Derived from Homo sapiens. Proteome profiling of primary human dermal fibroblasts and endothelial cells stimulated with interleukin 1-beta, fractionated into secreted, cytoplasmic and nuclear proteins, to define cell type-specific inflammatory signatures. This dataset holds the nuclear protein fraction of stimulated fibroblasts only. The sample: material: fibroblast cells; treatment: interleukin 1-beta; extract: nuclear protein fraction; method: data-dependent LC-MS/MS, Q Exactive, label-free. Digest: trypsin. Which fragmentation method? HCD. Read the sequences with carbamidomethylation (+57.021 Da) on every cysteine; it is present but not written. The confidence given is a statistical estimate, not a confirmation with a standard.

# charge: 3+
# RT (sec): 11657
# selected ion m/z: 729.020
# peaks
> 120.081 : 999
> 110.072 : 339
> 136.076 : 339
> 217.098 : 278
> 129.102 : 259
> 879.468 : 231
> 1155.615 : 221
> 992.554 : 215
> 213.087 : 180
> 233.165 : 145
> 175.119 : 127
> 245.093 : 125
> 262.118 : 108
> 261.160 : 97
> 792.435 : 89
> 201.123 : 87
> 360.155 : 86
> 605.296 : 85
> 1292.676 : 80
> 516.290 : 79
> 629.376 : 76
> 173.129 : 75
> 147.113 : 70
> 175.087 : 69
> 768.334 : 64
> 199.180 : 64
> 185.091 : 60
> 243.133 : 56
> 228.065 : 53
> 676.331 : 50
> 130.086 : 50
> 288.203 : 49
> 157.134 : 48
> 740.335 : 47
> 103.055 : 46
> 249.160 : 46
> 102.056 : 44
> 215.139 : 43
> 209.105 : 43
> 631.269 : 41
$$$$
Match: FNPDFAEAHYLSYLNNLR isolated at M+1
Match confidence: fairly confident
Calculated mass: 2183.0436 Da
Bond coverage: 10 of 17
From protein: Anaphase-promoting complex subunit 5 (ANAPC5, Q9UJX4)
Identified fragments: 175.119 y1, 288.203 y2, 516.290 y4, 629.376 y5, 792.435 y6, 879.468 y7, 992.554 y8, 1155.615 y9, 1292.676 y10, 262.118 b2, 245.093 b2-NH3, 173.129 internal LS-CO, 185.091 internal PD-CO, 201.123 internal LS, 209.105 internal AH, 213.087 internal PD, 360.155 internal PDF, 631.269 internal PDFAEA, 102.056 imm. E, 110.072 imm. H, 120.081 imm. F, 136.076 imm. Y